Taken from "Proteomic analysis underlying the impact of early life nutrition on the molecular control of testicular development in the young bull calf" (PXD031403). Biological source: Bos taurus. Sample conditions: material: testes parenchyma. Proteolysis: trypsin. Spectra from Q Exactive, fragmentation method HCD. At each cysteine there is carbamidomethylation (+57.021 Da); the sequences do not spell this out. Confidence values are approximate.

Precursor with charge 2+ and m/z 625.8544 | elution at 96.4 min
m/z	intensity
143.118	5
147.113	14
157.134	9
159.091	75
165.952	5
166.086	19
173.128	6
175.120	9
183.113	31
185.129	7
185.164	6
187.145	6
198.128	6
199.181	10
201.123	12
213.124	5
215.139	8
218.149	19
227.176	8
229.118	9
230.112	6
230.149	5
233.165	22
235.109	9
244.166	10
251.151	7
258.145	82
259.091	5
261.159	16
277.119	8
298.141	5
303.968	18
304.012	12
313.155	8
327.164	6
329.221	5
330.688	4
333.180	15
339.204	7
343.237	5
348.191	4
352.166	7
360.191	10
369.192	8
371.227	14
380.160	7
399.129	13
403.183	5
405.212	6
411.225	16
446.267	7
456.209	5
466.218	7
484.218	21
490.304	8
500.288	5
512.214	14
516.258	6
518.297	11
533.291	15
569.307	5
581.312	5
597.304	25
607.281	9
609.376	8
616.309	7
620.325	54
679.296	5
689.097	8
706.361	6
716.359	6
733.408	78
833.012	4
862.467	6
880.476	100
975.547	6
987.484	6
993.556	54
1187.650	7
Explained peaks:
147.113,y1+
199.181,internal IL-CO
201.123,y2-NH3+
218.149,y2+
227.176,internal IL
229.118,internal LD
230.149,a3+
233.165,internal LF-CO
258.145,b3+
261.159,internal LF
333.180,y3+
348.191,internal FLS
371.227,b4+
403.183,internal SSLD
490.304,a5+
500.288,b5-H2O+
518.297,b5+
533.291,y5+
620.325,y6+
733.408,y7+
862.467,y8-H2O+
880.476,y8+
975.547,y9-H2O+
993.556,y9+
Shortlist:
* SGILFLSSLDAK, 99%
Precursor mass error: +2.0 ppm
Matched intensity: 52%
Source protein: DnaJ homolog subfamily C member 10 (DNAJC10, F1N151)
Precursor neutral mass: 1249.694 Da
Order not fixed by the main ion series: S1-I3, S8-L9